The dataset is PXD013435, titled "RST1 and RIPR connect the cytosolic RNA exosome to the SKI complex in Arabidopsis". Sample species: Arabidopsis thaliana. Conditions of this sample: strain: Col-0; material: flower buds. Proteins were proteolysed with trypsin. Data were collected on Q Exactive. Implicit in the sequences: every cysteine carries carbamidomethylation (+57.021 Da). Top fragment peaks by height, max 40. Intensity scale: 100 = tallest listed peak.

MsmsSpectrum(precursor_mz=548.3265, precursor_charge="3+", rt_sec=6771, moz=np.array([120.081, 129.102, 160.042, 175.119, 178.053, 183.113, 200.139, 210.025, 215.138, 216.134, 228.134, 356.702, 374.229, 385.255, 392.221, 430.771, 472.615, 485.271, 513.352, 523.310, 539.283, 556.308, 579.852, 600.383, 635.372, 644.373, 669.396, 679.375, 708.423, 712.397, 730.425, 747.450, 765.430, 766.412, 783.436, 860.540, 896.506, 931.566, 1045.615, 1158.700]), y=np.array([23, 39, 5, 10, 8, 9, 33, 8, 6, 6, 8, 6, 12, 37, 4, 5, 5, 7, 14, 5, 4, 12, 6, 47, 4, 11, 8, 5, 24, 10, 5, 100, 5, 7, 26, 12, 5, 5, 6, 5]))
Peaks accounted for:
175.119 → y1
385.255 → y3
513.352 → y4
600.383 → y5
747.450 → y6
374.229 → y6^2
860.540 → y7
430.771 → y7^2
931.566 → y8
1045.615 → y9
523.310 → y9^2
1158.700 → y10
579.852 → y10^2
644.373 → y11^2
708.423 → y12^2
472.615 → y12^3
228.134 → b2
485.271 → b4
712.397 → b6
356.702 → b6^2
783.436 → b7
392.221 → b7^2
730.425 → y6-NH3
635.372 → y11-H2O^2
765.430 → b7-H2O
766.412 → b7-NH3
200.139 → a2
216.134 → int SK
120.081 → immonium F
Best candidate: NLKELNAIFSKPLR - 99%
Formula: C75H127N21O20
Precursor error: +0.6 ppm
Matched intensity: 81%
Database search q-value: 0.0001
Stretches of unproven order: N1-L2, P12-L13